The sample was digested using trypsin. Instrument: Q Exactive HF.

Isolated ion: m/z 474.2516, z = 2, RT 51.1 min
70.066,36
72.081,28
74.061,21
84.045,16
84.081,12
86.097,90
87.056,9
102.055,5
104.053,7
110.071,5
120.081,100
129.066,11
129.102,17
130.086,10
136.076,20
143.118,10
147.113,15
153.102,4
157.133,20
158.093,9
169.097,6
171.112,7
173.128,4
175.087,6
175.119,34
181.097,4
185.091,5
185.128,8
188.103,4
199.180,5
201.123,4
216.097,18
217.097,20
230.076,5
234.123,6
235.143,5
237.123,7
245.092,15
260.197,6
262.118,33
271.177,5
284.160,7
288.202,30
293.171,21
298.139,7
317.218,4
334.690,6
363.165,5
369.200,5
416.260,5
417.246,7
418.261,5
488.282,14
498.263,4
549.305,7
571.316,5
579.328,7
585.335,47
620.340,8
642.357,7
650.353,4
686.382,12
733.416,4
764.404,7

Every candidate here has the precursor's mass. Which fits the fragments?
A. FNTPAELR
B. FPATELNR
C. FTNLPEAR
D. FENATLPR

Candidate A: FNTPAELR. Matches among the b and y ions: 9 for A, 1 for B, 4 for C and 1 for D.

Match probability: 99%
Peak assignments: y(1)+ +R at 175.119; y(2)+ +L at 288.202; y(3)+ +E at 417.246; y(4)+ +A at 488.282; y(5)+ +P at 585.335; y(5)++ at 293.171; y(6)+ +T at 686.382; b(2)+ +FN at 262.118; b(3)+ +T at 363.165; y(1)-NH3+ at 158.093; y(2)-NH3+ at 271.177; y(6)-H2O++ at 334.690; b(2)-NH3+ at 245.092; a(2)+ at 234.123; internal PA at 169.097; internal NT-CO at 188.103; internal NT at 216.097; internal PAE at 298.139; imm. P at 70.066; imm. T at 74.061; imm. E-H2O at 84.045; imm. L/I at 86.097; imm. N at 87.056; imm. E at 102.055; imm. F at 120.081